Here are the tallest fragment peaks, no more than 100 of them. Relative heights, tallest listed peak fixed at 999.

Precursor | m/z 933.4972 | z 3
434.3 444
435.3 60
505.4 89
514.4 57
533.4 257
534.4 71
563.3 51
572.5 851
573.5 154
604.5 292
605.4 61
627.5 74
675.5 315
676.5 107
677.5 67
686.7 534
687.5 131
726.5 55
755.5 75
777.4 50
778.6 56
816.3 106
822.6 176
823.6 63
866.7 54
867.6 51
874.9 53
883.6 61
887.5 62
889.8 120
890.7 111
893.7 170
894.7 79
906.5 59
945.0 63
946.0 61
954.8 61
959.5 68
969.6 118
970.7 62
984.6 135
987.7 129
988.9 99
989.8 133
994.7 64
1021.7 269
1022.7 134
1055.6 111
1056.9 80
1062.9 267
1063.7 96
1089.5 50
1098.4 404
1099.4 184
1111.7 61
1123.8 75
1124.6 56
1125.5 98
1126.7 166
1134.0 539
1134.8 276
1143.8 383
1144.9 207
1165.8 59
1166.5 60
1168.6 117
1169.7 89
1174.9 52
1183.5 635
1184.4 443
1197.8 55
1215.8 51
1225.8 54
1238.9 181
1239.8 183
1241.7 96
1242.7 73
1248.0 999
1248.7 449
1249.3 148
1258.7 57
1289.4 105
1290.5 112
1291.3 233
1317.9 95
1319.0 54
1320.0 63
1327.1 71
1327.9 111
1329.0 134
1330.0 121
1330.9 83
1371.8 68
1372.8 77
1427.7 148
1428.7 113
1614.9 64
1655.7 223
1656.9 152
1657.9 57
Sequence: (+304.21)-EVAAFAQFGSDLDAATQQLLSRGV
Assignment confidence: very likely, 90%
Mods: an iTRAQ 8-plex tag on the N-terminus; Precursor mass error: +5.2 ppm; Intensity explained: 52%; Cleavages seen: 12 of 23; Observed mass: 2797.470 Da; Termini: one end was not made by the enzyme; Residues the ladder does not order: S10-D11, A14-V24
Explained peaks: [(572.5, "y11²⁺"), (1183.5, "y23²⁺"), (1134.0, "y22²⁺"), (686.7, "y13²⁺"), (434.3, "b1"), (1098.4, "y21²⁺"), (1143.8, "y11"), (675.5, "b4"), (604.5, "b3"), (1021.7, "b7"), (1062.9, "y20²⁺"), (533.4, "b2"), (1144.9, "y11 iso1"), (822.6, "b5"), (893.7, "b6"), (1126.7, "y11-NH3"), (1427.7, "b11"), (984.6, "y9-NH3"), (1022.7, "b7 iso1"), (889.8, "y17²⁺"), (1168.6, "b8"), (1428.7, "b11 iso1"), (676.5, "b4 iso1"), (816.3, "y16²⁺"), (1169.7, "b8 iso1"), (505.4, "a2"), (894.7, "b6 iso1"), (755.5, "y7-NH3"), (627.5, "y6-NH3"), (534.4, "b2 iso1"), (1371.8, "y13"), (823.6, "b5 iso1"), (883.6, "y8-NH3"), (605.4, "b3 iso1"), (435.3, "b1 iso1"), (1258.7, "y12"), (514.4, "y5-NH3"), (778.6, "y15-H2O²⁺"), (1197.8, "a9"), (1225.8, "b9")]

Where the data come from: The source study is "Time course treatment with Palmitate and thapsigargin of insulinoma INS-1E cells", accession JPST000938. Sample source (organism): Rattus rattus. Experimental condition: material: INS-1E insulinoma cells; strain: INS-1E. The digesting enzyme was trypsin. Run on LTQ Orbitrap Velos, fragmented with CID. The fragment scans are low resolution (about ±0.5 m/z).